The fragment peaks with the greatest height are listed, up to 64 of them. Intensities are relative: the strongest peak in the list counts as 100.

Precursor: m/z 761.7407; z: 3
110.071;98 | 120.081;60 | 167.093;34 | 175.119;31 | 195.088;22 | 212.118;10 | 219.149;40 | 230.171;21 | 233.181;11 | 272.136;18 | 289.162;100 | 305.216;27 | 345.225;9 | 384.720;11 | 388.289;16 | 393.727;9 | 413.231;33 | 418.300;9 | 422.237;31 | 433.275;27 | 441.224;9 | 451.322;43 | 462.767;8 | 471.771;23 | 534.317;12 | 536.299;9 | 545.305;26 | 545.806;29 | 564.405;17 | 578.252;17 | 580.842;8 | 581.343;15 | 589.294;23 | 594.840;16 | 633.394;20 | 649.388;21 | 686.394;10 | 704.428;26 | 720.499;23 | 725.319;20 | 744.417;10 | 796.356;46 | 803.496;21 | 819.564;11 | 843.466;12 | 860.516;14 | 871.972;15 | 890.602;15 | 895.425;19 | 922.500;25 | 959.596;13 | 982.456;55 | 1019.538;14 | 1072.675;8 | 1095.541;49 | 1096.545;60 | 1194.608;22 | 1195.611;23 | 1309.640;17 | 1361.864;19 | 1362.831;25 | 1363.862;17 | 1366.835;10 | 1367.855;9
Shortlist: {"FVGHTK(+304.21)DVLSVAFSSDNR": 0.99}
Mods: a TMTpro tag on K6 | Calculated mass: 2282.1980 Da | Mass error: +1.0 ppm | Intensity explained: 60% | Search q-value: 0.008 | Protein match: Small ribosomal subunit protein RACK1 (RACK1, P63244) | Location: 101-118 | Neutral mass: 2282.200 Da | Residues the ladder does not order: F1-H4, T5-K6, S14-D16
Fragment matches:
110.071;98 = imm. H | 120.081;60 = imm. F | 167.093;34 = internal-GH-CO | 175.119;31 = y1 | 195.088;22 = internal-GH | 212.118;10 = ? | 219.149;40 = a2 | 230.171;21 = ? | 233.181;11 = ? | 272.136;18 = y2-NH3 | 289.162;100 = y2 | 305.216;27 = cleaved tag | 345.225;9 = ? | 384.720;11 = ? | 388.289;16 = ? | 393.727;9 = ? | 413.231;33 = a4 | 418.300;9 = ? | 422.237;31 = ? | 433.275;27 = ? | 441.224;9 = b4 | 451.322;43 = ? | 462.767;8 = ? | 471.771;23 = ? | 534.317;12 = ? | 536.299;9 = b7-H2O²⁺ | 545.305;26 = b7²⁺ | 545.806;29 = b7²⁺ isotope | 564.405;17 = ? | 578.252;17 = y5 | 580.842;8 = ? | 581.343;15 = ? | 589.294;23 = y11-NH3²⁺ | 594.840;16 = b8²⁺ | 633.394;20 = ? | 649.388;21 = ? | 686.394;10 = ? | 704.428;26 = ? | 720.499;23 = ? | 725.319;20 = y6 | 744.417;10 = ? | 796.356;46 = y7 | 803.496;21 = ? | 819.564;11 = ? | 843.466;12 = ? | 860.516;14 = ? | 871.972;15 = ? | 890.602;15 = ? | 895.425;19 = y8 | 922.500;25 = ? | 959.596;13 = ? | 982.456;55 = y9 | 1019.538;14 = ? | 1072.675;8 = ? | 1095.541;49 = y10 | 1096.545;60 = y10 isotope | 1194.608;22 = y11 | 1195.611;23 = y11 isotope | 1309.640;17 = y12 | 1361.864;19 = ? | 1362.831;25 = ? | 1363.862;17 = ? | 1366.835;10 = ? | 1367.855;9 = ?

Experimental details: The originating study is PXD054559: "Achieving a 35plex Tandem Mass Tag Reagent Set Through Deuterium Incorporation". Sample organism: Homo sapiens. For digestion, trypsin was used. Peptides were fragmented with HCD.